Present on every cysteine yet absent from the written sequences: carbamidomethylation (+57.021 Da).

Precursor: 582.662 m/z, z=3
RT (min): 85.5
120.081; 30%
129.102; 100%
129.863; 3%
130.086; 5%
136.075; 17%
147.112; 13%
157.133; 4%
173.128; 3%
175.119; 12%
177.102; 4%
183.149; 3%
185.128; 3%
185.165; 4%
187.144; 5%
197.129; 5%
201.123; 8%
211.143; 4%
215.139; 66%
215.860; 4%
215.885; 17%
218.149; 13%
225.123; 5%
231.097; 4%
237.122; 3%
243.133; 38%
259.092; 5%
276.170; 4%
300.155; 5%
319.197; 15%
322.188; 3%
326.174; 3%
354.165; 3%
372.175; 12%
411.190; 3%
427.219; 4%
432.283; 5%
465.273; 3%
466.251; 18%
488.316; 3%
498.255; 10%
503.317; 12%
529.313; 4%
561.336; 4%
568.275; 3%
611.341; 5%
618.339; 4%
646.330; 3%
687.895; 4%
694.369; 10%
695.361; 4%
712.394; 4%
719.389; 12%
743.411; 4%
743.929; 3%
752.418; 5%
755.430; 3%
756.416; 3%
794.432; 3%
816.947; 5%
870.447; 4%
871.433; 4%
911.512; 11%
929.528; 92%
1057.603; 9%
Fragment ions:
  129.102 y1-H2O
  929.528 y9
  215.139 a2
  243.133 b2
  120.081 immonium F
  319.197 y3
  218.149 y2
  147.112 y1
  719.389 y7
  503.317 y5
  372.175 b3
  911.512 y9-H2O
  498.255 int. PLTDA
  201.123 y2-NH3
  130.086 y1-NH3
  259.092 int. EE
  611.341 int. PLTDAL
  300.155 int. ELG
  816.947 y15++
  432.283 y4
  752.418 y14++
  225.123 b2-H2O
  276.170 int. FK
  529.313 y10++
  687.895 y13++
  427.219 int. PLTD
  211.143 int. PL
  618.339 y6
  231.097 int. EE-CO
  743.411 y14-H2O++
  157.133 int. AL-CO
  185.128 int. AL
  354.165 b3-H2O
  465.273 y9++
  183.149 int. PL-CO
Assignment: IEELGFKPLTDALTAK
Confidence: 99%
Mods: none; Intensity explained: 76%; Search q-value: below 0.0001; Source protein: tRNA uridine 5-carboxymethylaminomethyl modification enzyme MnmG (mnmG, Q8DRS6)

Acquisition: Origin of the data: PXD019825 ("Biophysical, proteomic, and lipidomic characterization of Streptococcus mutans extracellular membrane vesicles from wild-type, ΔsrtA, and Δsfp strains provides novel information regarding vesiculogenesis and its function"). The origin of the sample is Streptococcus mutans serotype C. The protein sample was treated with trypsin for digestion. MS used: Q Exactive HF.